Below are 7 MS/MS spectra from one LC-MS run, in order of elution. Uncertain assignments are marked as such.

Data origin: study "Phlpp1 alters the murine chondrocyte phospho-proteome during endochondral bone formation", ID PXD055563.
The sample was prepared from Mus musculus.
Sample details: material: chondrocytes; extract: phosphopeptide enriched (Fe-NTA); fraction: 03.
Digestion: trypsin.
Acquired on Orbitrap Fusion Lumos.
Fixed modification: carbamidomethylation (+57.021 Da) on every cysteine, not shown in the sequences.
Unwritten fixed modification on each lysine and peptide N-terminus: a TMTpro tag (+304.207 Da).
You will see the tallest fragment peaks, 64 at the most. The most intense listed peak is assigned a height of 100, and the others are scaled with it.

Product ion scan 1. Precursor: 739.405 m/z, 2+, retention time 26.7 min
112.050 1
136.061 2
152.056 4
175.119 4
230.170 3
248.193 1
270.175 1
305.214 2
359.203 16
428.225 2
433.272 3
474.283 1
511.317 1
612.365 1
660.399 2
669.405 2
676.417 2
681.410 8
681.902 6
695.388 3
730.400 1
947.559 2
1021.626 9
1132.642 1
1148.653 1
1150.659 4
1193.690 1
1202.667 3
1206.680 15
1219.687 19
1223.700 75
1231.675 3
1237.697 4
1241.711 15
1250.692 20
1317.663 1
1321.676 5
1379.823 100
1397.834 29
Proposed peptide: QSKS(ph)PSR
Probability: 70%
Observed mass: 1476.795 Da
Peaks accounted for: 175.119 y1, 359.203 y3, 433.272 b1, 428.225 y4-H3PO4, 947.559 y6-H3PO4, 474.283 y6-H3PO4^2+, 1021.626 b4-H3PO4, 511.317 b4-H3PO4^2+, 730.400 precursor-H2O^2+, 305.214 tag ion

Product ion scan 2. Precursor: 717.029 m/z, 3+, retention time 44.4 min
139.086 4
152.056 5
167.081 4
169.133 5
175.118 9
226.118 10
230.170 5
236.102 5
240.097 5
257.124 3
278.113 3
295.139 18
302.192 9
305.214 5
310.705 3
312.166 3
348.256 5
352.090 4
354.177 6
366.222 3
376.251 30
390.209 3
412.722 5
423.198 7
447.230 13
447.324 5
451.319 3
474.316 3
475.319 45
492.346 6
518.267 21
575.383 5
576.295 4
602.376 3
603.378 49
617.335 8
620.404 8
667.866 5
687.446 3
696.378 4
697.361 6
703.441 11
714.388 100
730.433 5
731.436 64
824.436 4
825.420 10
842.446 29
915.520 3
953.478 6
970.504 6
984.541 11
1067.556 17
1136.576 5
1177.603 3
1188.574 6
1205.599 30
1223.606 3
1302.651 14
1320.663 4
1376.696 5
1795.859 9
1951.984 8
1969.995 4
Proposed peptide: AVQQPSS(ph)PQQPVAGSQR
Probability: 98%
Modifications: phosphorylation on S7
Chemical formula: C81[13C]7H147N26[15N]2O32P
Calculated monoisotopic mass: 2148.0649 Da
From protein: Mitogen-activated protein kinase kinase kinase 1 (Map3k1, P53349)
Protein positions: 512-528
Observed mass: 2148.065 Da
Peaks accounted for: 175.118 y1, 390.209 y3, 447.230 y4, 518.267 y5, 617.335 y6, 714.388 y7, 842.446 y8, 970.504 y9, 1067.556 y10, 376.251 b1, 475.319 b2, 603.378 b3, 731.436 b4, 915.520 b6, 696.378 y7-H2O, 697.361 y7-NH3, 824.436 y8-H2O, 825.420 y8-NH3, 412.722 y8-H2O^2+, 953.478 y9-NH3, 1136.576 y11-H3PO4, 1223.606 y12-H3PO4, 1320.663 y13-H3PO4, 984.541 b7-H3PO4, 348.256 a1, 447.324 a2, 575.383 a3, 703.441 a4, 226.118 internal QP, 257.124 internal QQ, 352.090 internal PSS(ph), 354.177 internal QQP, 305.214 tag ion

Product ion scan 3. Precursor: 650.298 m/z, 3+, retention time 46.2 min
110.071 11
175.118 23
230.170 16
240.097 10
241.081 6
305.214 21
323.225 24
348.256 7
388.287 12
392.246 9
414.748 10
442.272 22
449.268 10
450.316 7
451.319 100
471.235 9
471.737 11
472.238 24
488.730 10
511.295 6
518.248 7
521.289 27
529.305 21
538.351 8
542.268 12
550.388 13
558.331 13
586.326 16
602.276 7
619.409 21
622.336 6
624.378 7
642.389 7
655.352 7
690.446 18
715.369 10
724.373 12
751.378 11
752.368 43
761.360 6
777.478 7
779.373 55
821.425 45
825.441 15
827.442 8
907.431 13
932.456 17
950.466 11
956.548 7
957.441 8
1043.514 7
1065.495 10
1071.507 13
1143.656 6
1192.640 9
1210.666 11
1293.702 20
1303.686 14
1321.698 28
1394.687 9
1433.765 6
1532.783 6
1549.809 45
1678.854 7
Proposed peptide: SEEEQS(ph)SAS(ph)VK
Probability: 95%
Modifications: phosphorylation on S6 and phosphorylation on S9
Chemical formula: C62[13C]14H129N15[15N]4O35P2
Calculated monoisotopic mass: 1947.8725 Da
From protein: Heterogeneous nuclear ribonucleoproteins C1/C2 (Hnrnpc, Q9Z204)
Protein positions: 241-251
Observed mass: 1947.872 Da
Peaks accounted for: 451.319 y1, 550.388 y2, 392.246 b1, 521.289 b2, 779.373 b4, 907.431 b5, 619.409 y3-H3PO4, 690.446 y4-H3PO4, 777.478 y5-H3PO4, 761.360 b4-H2O, 622.336 a3, 751.378 a4, 305.214 tag ion

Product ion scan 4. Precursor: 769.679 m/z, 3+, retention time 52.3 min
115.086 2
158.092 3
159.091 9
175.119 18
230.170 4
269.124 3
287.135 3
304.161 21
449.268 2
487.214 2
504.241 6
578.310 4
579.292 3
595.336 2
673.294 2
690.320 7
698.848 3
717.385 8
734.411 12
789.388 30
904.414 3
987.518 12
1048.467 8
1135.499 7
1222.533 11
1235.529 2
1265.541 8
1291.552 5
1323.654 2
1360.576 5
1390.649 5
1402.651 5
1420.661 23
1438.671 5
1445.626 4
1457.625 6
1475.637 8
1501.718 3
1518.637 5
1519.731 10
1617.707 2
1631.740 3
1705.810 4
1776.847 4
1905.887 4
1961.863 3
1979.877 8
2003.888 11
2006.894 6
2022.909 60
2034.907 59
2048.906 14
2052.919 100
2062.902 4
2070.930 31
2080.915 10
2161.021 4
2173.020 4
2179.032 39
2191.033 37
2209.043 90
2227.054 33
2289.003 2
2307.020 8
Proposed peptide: GSERPSS(ph)SSGSDVWAEER
Probability: 70%
Lower-ranked matches: GSERPS(ph)SSSGSDVWAEER (25%)
The doubt is over which residue is modified.
From protein: Tudor domain-containing protein 3 (Tdrd3, Q91W18)
Protein positions: 450-467
Observed mass: 2306.015 Da
Peaks accounted for (best match): 175.119 y1, 304.161 y2, 504.241 y4, 690.320 y5, 789.388 y6, 904.414 y7, 1048.467 y9, 1135.499 y10, 1222.533 y11, 449.268 b2, 578.310 b3, 734.411 b4, 1518.637 b12, 1617.707 b13, 158.092 y1-NH3, 287.135 y2-NH3, 487.214 y4-NH3, 673.294 y5-NH3, 1291.552 y12-H3PO4, 1475.637 y14-H3PO4, 1631.740 y15-H3PO4, 717.385 b4-NH3, 987.518 b7-H3PO4, 1420.661 b12-H3PO4, 1519.731 b13-H3PO4, 1705.810 b14-H3PO4, 1776.847 b15-H3PO4, 1905.887 b16-H3PO4, 2307.020 precursor, 159.091 imm. W

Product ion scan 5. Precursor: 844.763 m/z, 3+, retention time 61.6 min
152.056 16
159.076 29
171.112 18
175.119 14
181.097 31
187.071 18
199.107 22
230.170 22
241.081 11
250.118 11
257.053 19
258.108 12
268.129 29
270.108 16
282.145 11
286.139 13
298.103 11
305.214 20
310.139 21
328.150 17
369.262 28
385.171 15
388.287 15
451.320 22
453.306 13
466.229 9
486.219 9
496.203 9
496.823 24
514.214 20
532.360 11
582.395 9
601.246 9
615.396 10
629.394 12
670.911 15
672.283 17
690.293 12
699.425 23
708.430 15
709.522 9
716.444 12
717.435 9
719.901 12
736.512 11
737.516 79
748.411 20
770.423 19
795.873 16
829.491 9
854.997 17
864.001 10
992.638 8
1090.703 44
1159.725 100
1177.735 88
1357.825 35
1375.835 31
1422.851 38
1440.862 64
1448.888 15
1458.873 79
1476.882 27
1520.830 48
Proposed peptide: KPASVS(ph)PTTPTSPTEGEAS
Probability: 85%
Modifications: phosphorylation on S6
Chemical formula: C93[13C]14H177N22[15N]4O41P
Calculated monoisotopic mass: 2531.2653 Da
From protein: Cytoplasmic dynein 1 light intermediate chain 1 (Dync1li1, Q8R1Q8)
Protein positions: 505-523
Observed mass: 2531.267 Da
Peaks accounted for: 690.293 y7, 737.516 b1, 369.262 b1^2+, 453.306 b3^2+, 992.638 b4, 496.823 b4^2+, 159.076 y2-H2O, 672.283 y7-H2O, 629.394 b7-H3PO4^2+, 719.901 b8-H2O^2+, 770.423 b9-H2O^2+, 829.491 b11-H3PO4^2+, 709.522 a1, 305.214 tag ion

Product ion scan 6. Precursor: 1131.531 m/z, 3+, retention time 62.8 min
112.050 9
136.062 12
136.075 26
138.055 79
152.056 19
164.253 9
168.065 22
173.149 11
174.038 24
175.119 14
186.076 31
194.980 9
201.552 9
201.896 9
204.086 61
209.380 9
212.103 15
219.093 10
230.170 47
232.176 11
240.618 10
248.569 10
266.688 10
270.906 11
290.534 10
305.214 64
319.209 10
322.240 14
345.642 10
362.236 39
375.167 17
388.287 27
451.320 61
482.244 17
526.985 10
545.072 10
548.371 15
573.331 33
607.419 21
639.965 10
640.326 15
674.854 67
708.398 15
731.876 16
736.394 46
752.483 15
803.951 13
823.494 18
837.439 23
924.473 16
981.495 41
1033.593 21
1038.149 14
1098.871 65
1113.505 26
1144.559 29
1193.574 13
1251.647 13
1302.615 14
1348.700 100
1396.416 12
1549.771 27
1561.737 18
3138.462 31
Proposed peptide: GPNYTSGYGTNSELSNPS(ph)ETESERK
Probability: 55%
Lower-ranked matches: GPNYTSGYGTNSELSNPSET(ph)ESERK (40%)
The doubt is over which residue is modified.
From protein: RNA-binding protein FXR1 (Fxr1, Q61584)
Protein positions: 421-445
Observed mass: 3391.571 Da
Peaks accounted for (best match): 451.320 y1, 607.419 y2, 823.494 y4, 362.236 b1, 573.331 b3, 736.394 b4, 837.439 b5, 924.473 b6, 981.495 b7, 1144.559 b8, 1302.615 b10, 1251.647 y8-H3PO4, 1348.700 y9-H3PO4, 674.854 y9-H3PO4^2+, 731.876 y10-H3PO4^2+, 1549.771 y11-H3PO4, 708.398 a4, 1098.871 precursor-H3PO4^3+, 212.103 internal PN, 375.167 internal PNY, 136.075 imm. Y, 305.214 tag ion

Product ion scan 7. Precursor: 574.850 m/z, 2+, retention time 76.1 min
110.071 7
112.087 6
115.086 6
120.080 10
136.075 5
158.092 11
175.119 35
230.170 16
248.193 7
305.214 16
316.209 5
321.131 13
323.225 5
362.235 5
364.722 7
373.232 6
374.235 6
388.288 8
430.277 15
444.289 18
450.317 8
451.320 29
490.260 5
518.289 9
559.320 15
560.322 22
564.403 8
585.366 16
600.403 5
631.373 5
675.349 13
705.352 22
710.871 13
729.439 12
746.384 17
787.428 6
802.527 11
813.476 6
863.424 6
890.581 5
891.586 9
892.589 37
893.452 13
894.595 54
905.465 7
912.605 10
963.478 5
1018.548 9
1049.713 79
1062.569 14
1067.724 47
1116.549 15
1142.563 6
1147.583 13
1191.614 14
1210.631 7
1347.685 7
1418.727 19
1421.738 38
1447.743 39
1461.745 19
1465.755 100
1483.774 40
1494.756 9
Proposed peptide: unassigned
Observed mass: 1147.685 Da